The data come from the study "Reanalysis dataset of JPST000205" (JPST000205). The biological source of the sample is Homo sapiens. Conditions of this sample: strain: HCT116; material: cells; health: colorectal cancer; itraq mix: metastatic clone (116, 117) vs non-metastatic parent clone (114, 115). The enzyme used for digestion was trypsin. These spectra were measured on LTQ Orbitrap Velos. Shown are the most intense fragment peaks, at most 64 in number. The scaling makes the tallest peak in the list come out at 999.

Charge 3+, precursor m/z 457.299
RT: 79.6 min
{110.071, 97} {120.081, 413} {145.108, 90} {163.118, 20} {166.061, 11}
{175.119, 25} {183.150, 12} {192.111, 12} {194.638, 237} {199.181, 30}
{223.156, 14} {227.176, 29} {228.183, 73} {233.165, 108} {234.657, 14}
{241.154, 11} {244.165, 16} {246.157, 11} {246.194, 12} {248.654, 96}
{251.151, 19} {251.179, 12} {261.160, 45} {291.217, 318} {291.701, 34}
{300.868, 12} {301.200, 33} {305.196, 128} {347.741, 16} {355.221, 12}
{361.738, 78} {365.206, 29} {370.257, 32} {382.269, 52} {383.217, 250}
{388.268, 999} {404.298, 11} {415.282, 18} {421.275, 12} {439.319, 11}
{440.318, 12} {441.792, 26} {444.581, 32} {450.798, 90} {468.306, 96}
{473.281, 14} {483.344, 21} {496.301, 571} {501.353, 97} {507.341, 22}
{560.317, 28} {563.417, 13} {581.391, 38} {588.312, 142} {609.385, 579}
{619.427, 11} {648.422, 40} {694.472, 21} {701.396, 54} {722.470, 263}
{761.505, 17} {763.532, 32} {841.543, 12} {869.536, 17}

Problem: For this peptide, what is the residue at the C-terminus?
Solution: The residue is lysine (K).

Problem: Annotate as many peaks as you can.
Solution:
291.217 y(1) +K(itraq4)
388.268 y(2) +P
194.638 y(2)++
501.353 y(3) +L
251.179 y(3)++
648.422 y(4) +F
761.505 y(5) +L
246.157 b(1) +(itraq4)-T
383.217 b(2) +H
192.111 b(2)++
496.301 b(3) +I
248.654 b(3)++
609.385 b(4) +L
305.196 b(4)++
722.470 b(5) +L
361.738 b(5)++
869.536 b(6) +F
370.257 y(2)-H2O
483.344 y(3)-H2O
365.206 b(2)-H2O
355.221 a(2)
468.306 a(3)
581.391 a(4)
694.472 a(5)
841.543 a(6)
199.181 internal IL-CO
223.156 internal HI-CO
227.176 internal IL
233.165 internal LF-CO
251.151 internal HI
261.160 internal LF
110.071 immonium H
120.081 immonium F
145.108 intact tag

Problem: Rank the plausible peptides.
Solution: (itraq4)-THILLFLPK(itraq4)
Match confidence: confident, 99%

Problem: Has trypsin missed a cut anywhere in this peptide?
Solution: Missed cleavages: none.

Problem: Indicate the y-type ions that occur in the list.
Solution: y1, y2, y3, y4 and y5.